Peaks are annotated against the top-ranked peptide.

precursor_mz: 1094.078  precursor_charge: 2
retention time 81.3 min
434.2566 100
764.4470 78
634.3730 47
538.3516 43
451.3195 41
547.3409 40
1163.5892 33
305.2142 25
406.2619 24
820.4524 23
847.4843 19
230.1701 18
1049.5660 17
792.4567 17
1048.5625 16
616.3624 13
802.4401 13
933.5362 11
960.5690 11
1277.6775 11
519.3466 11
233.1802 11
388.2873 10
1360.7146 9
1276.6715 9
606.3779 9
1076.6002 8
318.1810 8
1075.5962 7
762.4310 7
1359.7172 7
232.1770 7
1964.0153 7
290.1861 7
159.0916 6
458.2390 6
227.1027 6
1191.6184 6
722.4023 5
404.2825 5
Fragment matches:
* 451.3195 = y1+
* 538.3516 = y2+
* 764.4470 = y4+
* 434.2566 = b1+
* 547.3409 = b2+
* 634.3730 = b3+
* 820.4524 = b4+
* 933.5362 = b5+
* 1048.5625 = b6+
* 1163.5892 = b7+
* 1276.6715 = b8+
* 847.4843 = y5-CH4SO+
* 960.5690 = y6-CH4SO+
* 1075.5962 = y7-CH4SO+
* 616.3624 = b3-H2O+
* 802.4401 = b4-H2O+
* 1359.7172 = b9-CH4SO+
* 406.2619 = a1+
* 519.3466 = a2+
* 606.3779 = a3+
* 792.4567 = a4+
* 227.1027 = int. PE
* 159.0916 = immonium W
* 305.2142 = intact tag
* 1049.5660 = b6+ iso1
* 1076.6002 = y7-CH4SO+ iso1
* 1277.6775 = b8+ iso1
* 1360.7146 = b9-CH4SO+ iso1
Peptide candidates:
1. [TMTpro]-ELSWLDDLM[Oxidation]PESK[TMTpro] [99%]
Chemical formula: C85[13C]14H157N17[15N]4O31S
Calculated mass: 2186.1426 Da
Matched intensity: 87%
Bond coverage: 11 of 12
Stretches of unproven order: P10-E11

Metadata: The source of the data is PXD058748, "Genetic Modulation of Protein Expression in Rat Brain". Organism(s): Rattus norvegicus. The digestion used trypsin. Spectra were recorded on Orbitrap Fusion using HCD fragmentation.